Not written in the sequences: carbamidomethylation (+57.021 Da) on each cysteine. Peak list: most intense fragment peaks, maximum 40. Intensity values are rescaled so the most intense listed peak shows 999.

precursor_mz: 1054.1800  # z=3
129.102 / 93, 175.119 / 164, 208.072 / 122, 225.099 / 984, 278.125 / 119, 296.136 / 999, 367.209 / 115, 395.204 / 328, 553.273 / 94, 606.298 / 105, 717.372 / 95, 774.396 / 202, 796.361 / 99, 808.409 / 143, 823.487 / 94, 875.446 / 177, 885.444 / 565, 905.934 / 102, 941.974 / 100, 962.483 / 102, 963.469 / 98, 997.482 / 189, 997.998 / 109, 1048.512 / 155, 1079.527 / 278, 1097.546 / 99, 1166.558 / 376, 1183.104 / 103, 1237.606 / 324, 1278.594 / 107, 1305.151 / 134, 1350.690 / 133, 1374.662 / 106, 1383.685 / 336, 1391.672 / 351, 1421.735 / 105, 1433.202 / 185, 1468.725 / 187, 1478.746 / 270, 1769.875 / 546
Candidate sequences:
1. SHAVGTAGDMHTLLPGHGALASGFTGPMSLGGR - almost certain, 99%
PTMs: none | Calculated mass: 3159.5342 Da | Share of listed intensity explained: 91% | Protein match: Transcription factor E2-alpha (TCF3, P15923) | Organism: Homo sapiens | Residues whose order the peaks leave open: S1-H2, G5-T6, A7-D9, M10-L13, P15-G16, G23-F24, P27-G32
Peak assignments:
129.102 / 93 "?", 175.119 / 164 "y1", 208.072 / 122 "?", 225.099 / 984 "b2", 278.125 / 119 "b3-H2O", 296.136 / 999 "b3", 367.209 / 115 "a4", 395.204 / 328 "b4", 553.273 / 94 "b6", 606.298 / 105 "b7-H2O", 717.372 / 95 "y7", 774.396 / 202 "y8", 796.361 / 99 "b9", 808.409 / 143 "y17^2", 823.487 / 94 "?", 875.446 / 177 "y9", 885.444 / 565 "y19^2", 905.934 / 102 "b19^2", 941.974 / 100 "y20^2", 962.483 / 102 "b20^2", 963.469 / 98 "?", 997.482 / 189 "?", 997.998 / 109 "b21^2", 1048.512 / 155 "precursor-NH3^3", 1079.527 / 278 "y11", 1097.546 / 99 "?", 1166.558 / 376 "y12", 1183.104 / 103 "y24^2", 1237.606 / 324 "y13", 1278.594 / 107 "b13", 1305.151 / 134 "?", 1350.690 / 133 "y14", 1374.662 / 106 "y29-H2O^2", 1383.685 / 336 "y29^2", 1391.672 / 351 "b14", 1421.735 / 105 "y15", 1433.202 / 185 "y30^2", 1468.725 / 187 "y31^2", 1478.746 / 270 "y16", 1769.875 / 546 "y19"

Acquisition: The sample is from Homo sapiens. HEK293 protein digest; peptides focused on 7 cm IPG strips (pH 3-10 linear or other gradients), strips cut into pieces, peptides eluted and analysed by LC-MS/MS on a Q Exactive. The sample: run type: fraction series; strain: HEK293; material: cells; dose: 250 µg peptide; fraction: 06. The sample was digested using trypsin. How were the ions fragmented? By HCD.